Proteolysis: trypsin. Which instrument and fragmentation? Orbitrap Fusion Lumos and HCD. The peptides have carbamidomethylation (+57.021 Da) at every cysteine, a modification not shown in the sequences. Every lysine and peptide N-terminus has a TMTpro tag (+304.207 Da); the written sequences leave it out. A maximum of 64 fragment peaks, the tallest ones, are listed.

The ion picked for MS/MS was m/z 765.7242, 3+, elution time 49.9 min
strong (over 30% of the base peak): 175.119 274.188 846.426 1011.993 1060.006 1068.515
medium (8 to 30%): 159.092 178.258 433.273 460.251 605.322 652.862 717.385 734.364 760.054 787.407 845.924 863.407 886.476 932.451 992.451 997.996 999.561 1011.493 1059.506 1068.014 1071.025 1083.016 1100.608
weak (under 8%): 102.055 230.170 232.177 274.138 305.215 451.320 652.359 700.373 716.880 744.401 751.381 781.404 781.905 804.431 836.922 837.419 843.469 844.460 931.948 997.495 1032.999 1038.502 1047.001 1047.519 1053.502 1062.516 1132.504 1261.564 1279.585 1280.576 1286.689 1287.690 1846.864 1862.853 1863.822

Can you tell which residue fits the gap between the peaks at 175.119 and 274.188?
The observed gap, 99.069, agrees with the residue mass of valine (V), 99.068.

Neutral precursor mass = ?
It comes to 2294.151 Da, via (m/z − 1.00728) × 3.

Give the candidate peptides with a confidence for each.
1) QGDEEEWTIVSTRGEVR (99%)

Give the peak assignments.
y2	274.188
y14^2+i	846.426
y1	175.119
b15^2+i	1011.993
b6	992.451
imm(W)	159.092
y14^2	845.924
y8-NH3	886.476
y7-NH3	787.407
b15^2	1011.493
b3	605.322
b5	863.407
b4	734.364
y10-NH3	1100.608
y11^2+i	652.862
y9-NH3	999.561
y16^2+i	932.451
b1	433.273
y4	460.251
parent-NH3^3	760.054
y12^2+i	717.385
y11^2	652.359
y12^2	716.880
y16^2	931.948
y6-NH3	700.373
y7	804.431
tag ion	305.215
imm(E)	102.055
y14-H2O^2+i	837.419
y11-NH3+i	1287.690
y11-NH3	1286.689
y13^2	781.404
y14-H2O^2	836.922
b8-H2O	1261.564
b8	1279.585